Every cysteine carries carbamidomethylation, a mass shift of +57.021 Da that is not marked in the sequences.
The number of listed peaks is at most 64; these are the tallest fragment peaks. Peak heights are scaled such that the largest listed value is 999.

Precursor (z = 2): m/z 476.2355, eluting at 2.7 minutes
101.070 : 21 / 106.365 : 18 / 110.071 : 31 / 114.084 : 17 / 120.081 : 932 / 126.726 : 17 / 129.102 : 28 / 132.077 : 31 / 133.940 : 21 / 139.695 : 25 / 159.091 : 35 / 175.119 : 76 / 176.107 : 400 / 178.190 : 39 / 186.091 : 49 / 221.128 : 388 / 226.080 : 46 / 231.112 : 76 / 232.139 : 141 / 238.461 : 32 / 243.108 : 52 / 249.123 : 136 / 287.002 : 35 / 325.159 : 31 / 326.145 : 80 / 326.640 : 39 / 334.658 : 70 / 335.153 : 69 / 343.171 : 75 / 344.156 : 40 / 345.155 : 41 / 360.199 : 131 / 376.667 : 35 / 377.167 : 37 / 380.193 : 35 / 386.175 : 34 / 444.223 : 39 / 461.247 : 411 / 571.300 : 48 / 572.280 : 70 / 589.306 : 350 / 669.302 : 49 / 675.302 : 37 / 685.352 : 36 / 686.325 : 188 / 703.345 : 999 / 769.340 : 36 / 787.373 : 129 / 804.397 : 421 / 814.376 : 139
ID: FTNQTQGR (very strong, 99%)
Modified residues: none
Molecular formula: C39H62N14O14
Theoretical neutral mass: 950.4570 Da
Precursor mass error: -0.6 ppm
Matched intensity: 77%
Bonds covered: 7 of 7
Order not fixed by the main ion series: none
Marked peaks:
imm. Q: 101.070
imm. F: 120.081
y1+: 175.119
a2+: 221.128
b2-H2O+: 231.112
y2+: 232.139
internal NQ: 243.108
b2+: 249.123
internal TNQ-H2O: 326.145
y3-NH3+: 343.171
internal TNQ: 344.156
b3-H2O+: 345.155
y3+: 360.199
y4-NH3+: 444.223
y4+: 461.247
y5-H2O+: 571.300
y5-NH3+: 572.280
y5+: 589.306
y6-NH3+: 686.325
y6+: 703.345
y7-NH3+: 787.373
y7+: 804.397

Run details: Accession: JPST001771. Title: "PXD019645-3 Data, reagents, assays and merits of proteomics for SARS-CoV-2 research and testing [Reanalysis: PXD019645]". The sample: material: cells. Digestion: trypsin. Spectra from Orbitrap Fusion Lumos.